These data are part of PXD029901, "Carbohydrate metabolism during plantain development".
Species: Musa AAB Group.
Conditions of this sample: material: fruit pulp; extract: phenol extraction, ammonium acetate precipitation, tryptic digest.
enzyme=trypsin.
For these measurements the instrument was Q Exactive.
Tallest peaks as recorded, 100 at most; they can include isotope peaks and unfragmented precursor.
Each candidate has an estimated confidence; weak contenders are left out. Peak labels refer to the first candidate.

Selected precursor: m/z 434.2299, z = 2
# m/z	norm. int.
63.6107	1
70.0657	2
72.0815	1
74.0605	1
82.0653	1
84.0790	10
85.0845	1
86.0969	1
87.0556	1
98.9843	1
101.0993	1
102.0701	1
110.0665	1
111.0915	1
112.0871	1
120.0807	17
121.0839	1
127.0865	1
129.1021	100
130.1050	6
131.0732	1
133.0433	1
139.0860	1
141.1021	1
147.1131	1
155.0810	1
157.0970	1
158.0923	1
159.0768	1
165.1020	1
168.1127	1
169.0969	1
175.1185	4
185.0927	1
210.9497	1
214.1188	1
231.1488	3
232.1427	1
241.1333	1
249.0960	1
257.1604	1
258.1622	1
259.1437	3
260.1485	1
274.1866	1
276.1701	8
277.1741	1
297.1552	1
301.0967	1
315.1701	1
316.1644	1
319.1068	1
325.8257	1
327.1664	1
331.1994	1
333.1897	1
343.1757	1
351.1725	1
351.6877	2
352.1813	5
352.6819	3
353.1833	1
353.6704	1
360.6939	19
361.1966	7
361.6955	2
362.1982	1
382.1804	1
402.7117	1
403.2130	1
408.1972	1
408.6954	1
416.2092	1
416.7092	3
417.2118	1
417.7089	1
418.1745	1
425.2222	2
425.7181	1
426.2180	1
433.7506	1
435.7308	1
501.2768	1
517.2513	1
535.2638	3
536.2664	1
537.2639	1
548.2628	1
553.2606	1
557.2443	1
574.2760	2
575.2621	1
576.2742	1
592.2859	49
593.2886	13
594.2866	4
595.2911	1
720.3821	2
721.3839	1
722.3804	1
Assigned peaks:
  175.1185 y1
  274.1866 y2
  535.2638 y4
  592.2859 y5
  720.3821 y6
  360.6939 y6(2+)
  276.1701 b2
  333.1897 b3
  158.0923 y1-NH3
  257.1604 y2-NH3
  416.2092 y3-H2O
  517.2513 y4-H2O
  574.2760 y5-H2O
  575.2621 y5-NH3
  351.6877 y6-H2O(2+)
  352.1813 y6-NH3(2+)
  259.1437 b2-NH3
  316.1644 b3-NH3
  425.2222 prec-H2O(2+)
  425.7181 prec-NH3(2+)
  159.0768 internal GT
  301.0967 internal GTC[Carbamidomethyl]-H2O
  319.1068 internal GTC[Carbamidomethyl]
  418.1745 internal GTC[Carbamidomethyl]V
  72.0815 immonium V
  74.0605 immonium T
  112.0871 immonium R-NH3
  120.0807 immonium F
  133.0433 immonium C(cam)
  121.0839 immonium F M+1
  260.1485 b2-NH3 M+1
  277.1741 b2 M+1
  352.6819 y6-NH3(2+) M+1
  353.1833 y6-NH3(2+) M+2
  361.1966 y6(2+) M+1
  361.6955 y6(2+) M+2
  362.1982 y6(2+) M+3
  426.2180 prec-NH3(2+) M+1
  536.2664 y4 M+1
  593.2886 y5 M+1
  594.2866 y5 M+2
  595.2911 y5 M+3
  721.3839 y6 M+1
Best match: FKGTC[Carbamidomethyl]VR
Confidence in the match: 99%
PTMs: carbamidomethylation on C5; Formula: C37H62N12O10S; Monoisotopic mass: 866.4433 Da; Mass error: +2.3 ppm; Explained intensity: 53%